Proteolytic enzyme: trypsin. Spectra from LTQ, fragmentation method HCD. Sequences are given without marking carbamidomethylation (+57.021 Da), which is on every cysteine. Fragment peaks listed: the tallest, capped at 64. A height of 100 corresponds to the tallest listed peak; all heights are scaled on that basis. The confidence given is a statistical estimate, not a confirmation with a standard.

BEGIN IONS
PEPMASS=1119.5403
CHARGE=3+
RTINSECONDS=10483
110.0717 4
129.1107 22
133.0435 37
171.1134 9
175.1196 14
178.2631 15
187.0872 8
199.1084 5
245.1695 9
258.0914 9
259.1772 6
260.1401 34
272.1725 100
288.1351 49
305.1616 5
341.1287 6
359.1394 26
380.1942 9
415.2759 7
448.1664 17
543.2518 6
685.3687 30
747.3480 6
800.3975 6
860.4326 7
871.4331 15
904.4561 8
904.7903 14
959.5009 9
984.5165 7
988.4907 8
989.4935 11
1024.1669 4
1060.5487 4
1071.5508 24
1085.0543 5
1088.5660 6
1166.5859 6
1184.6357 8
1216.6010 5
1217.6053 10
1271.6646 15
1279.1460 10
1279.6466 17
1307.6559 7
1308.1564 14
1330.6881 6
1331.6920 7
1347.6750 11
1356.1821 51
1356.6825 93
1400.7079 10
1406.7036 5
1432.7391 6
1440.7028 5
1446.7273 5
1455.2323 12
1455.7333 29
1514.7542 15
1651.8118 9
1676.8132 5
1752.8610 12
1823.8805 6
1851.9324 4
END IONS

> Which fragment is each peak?
175.12 = y1 +R, 685.37 = y5, 800.40 = y6 +D, 871.43 = y7 +A, 984.52 = y8 +I, 1071.55 = y9 +S, 1184.64 = y10 +I, 1271.66 = y11 +S, 1400.71 = y12 +E, 1514.75 = y13 +N, 1651.81 = y14 +H, 1752.86 = y15 +T, 1851.93 = y16 +V, 1085.05 = y19²⁺ +GFL, 1166.59 = y20²⁺ +Y, 1279.15 = y22²⁺ +PQ, 1307.66 = y23²⁺ +G, 1356.18 = y24²⁺ +P, 1406.70 = y25²⁺ +T, 1455.23 = y26²⁺ +P, 288.14 = b2 +TW, 448.17 = b3 +C, 1347.68 = y24-NH3²⁺, 1446.73 = y26-NH3²⁺, 260.14 = a2, 171.11 = internal-PT-CO, 199.11 = internal-PT, 258.09 = internal-CP, 341.13 = internal-CPT-H2O, 359.14 = internal-CPT, 380.19 = internal-PGPQ, 110.07 = H immonium, 133.04 = C(cam) immonium, 1279.65 = y22²⁺ 13C, 1308.16 = y23²⁺ 13C, 1356.68 = y24²⁺ 13C, 1455.73 = y26²⁺ 13C

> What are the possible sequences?
TWCPTPGPQYGFLVTHNESISIADYFTVR
ID confidence: firm, 99%

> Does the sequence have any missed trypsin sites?
Zero missed sites.

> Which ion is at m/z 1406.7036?
The ion y25²⁺ gives the peak at m/z 1406.7036; it corresponds to the last 25 residues (TPGPQYGFLVTHNESISIADYFTVR), charge 2+.

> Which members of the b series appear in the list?
b2 and b3.